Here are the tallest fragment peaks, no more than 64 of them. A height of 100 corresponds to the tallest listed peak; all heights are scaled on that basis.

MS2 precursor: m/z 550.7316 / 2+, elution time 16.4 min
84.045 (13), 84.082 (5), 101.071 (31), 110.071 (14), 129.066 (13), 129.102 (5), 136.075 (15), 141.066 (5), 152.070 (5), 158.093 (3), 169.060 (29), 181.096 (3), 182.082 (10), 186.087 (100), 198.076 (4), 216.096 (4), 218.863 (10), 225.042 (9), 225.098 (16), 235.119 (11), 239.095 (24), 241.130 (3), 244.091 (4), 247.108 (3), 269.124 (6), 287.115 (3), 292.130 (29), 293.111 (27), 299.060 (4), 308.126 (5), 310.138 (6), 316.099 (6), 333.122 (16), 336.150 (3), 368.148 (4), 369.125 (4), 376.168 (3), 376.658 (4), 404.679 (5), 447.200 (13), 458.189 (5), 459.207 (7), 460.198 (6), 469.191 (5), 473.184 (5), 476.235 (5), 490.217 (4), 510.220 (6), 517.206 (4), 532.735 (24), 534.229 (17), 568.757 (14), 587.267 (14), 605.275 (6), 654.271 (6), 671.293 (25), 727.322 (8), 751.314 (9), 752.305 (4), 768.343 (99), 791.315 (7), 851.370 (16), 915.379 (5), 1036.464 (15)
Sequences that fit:
  GQM(ox)PHSHQY, probability 99%
Mods: oxidation on M3
Calculated mass: 1099.4505 Da
Share of listed intensity explained: 70%
From protein: Dual specificity tyrosine-phosphorylation-regulated kinase 1A (DYRK1A, Q13627)
Species: Homo sapiens
Stretches of unproven order: G1-Q2
Fragment ions:
y_1 +Y: 182.082
y_2 +Q: 310.138
y_3 +H: 447.200
y_4 +S: 534.229
y_5 +H: 671.293
y_5²⁺: 336.150
y_6 +P: 768.343
y_7 +M(ox): 915.379
y_7²⁺: 458.189
b_2 +GQ: 186.087
b_3 +M(ox): 333.122
b_6 +PHS: 654.271
b_7 +H: 791.315
b_8²⁺ +Q: 460.198
y_2-H2O: 292.130
y_2-NH3: 293.111
y_4-NH3: 517.206
y_6-NH3: 751.314
y_6-NH3²⁺: 376.168
b_2-NH3: 169.060
b_3-CH4SO: 269.124
b_3-NH3: 316.099
a_2: 158.093
internal HS: 225.098
internal PH: 235.119
internal PHSH: 459.207
internal HSHQ: 490.217
internal PHSHQ: 587.267
Q-NH3 immonium: 84.045
Q immonium: 101.071
H immonium: 110.071
Y immonium: 136.075

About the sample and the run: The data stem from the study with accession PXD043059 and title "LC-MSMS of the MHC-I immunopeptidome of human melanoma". Sample source (organism): Homo sapiens. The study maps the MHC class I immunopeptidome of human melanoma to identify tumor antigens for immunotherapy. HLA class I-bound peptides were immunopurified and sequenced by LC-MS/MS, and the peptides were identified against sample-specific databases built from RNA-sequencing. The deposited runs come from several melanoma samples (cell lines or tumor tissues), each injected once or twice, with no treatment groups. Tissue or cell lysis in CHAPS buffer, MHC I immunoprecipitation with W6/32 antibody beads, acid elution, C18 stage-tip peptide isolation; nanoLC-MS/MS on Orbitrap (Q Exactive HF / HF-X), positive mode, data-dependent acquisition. Sample conditions: extract: MHC class I immunoprecipitated peptides. A protease was not used on the sample before the peptides were measured.